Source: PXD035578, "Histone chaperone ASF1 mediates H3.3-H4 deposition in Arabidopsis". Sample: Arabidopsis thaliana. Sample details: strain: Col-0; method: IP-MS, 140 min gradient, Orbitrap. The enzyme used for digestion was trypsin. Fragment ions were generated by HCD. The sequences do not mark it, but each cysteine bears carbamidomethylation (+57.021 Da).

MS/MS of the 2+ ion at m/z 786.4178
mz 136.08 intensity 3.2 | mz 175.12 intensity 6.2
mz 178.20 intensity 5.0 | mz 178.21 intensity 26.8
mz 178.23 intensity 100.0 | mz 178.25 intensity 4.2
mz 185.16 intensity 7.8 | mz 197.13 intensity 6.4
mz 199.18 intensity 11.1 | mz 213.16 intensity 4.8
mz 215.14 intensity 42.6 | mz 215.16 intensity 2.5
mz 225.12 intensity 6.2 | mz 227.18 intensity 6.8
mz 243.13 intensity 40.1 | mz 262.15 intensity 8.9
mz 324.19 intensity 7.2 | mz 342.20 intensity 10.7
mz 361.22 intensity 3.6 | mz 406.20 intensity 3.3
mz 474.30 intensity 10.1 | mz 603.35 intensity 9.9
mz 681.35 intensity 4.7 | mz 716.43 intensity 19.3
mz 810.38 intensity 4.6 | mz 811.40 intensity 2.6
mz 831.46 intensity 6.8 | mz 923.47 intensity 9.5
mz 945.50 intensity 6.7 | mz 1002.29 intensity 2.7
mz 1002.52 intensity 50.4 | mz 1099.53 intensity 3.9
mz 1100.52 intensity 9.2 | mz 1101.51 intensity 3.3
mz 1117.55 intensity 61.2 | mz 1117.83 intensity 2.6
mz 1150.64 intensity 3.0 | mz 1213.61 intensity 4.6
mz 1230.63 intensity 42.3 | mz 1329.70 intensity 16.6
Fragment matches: y10+ at 1117.55, y9+ at 1002.52, a2+ at 215.14, y11+ at 1230.63, b2+ at 243.13, y6+ at 716.43, y12+ at 1329.70, b3+ at 342.20, y4+ at 474.30, y5+ at 603.35, y10-NH3+ at 1100.52, y2+ at 262.15, internal IV-CO at 185.16, b3-H2O+ at 324.19, y7+ at 831.46, y8+ at 945.50, b2-H2O+ at 225.12, y1+ at 175.12, internal IV at 213.16, y11-NH3+ at 1213.61, y10-H2O+ at 1099.53, y3+ at 361.22
Leading candidate: EIVLDGNDIELVSR 99%
Elemental formula: C67H114N18O25 | Error: +0.5 ppm | Cleavages seen: 12 of 13